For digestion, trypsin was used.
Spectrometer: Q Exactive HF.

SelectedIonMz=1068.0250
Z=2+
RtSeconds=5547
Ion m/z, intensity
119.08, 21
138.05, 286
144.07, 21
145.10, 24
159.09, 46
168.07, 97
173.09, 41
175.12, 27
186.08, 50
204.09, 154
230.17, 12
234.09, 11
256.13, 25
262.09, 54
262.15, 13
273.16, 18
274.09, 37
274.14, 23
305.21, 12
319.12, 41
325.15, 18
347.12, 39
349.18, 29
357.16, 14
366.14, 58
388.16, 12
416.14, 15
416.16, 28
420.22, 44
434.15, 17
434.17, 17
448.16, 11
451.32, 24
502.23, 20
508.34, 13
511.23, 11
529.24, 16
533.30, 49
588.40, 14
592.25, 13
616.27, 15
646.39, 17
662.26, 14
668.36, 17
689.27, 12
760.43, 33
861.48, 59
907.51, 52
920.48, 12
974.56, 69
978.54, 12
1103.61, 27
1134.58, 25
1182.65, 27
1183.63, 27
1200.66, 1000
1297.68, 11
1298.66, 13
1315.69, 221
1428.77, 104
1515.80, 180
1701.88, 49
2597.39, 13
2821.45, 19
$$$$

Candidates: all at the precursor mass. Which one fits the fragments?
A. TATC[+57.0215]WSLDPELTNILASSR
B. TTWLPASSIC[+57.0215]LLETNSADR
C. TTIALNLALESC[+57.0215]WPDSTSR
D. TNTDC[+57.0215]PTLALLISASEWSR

A, peptide TATC[+57.0215]WSLDPELTNILASSR.

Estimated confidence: very strong
Fragment annotation:
175.12 y1
262.15 y2
349.18 y3
420.22 y4
533.30 y5
646.39 y6
760.43 y7
861.48 y8
974.56 y9
1103.61 y10
1200.66 y11
1315.69 y12
1428.77 y13
1515.80 y14
1701.88 y15
173.09 b2
274.14 b3
434.17 b4
1182.65 y11-18
1183.63 y11-17
1297.68 y12-18
1298.66 y12-17
256.13 b3-18
416.16 b4-18
689.27 b6-18
145.10 a2
234.09 internal-TC[+57.0215]-28
262.09 internal-TC[+57.0215]
319.12 internal-C[+57.0215]W-28
347.12 internal-C[+57.0215]W
416.14 internal-C[+57.0215]WS-18
434.15 internal-C[+57.0215]WS
448.16 internal-TC[+57.0215]W
502.23 internal-WSLD
668.36 internal-PELTNI
159.09 W immonium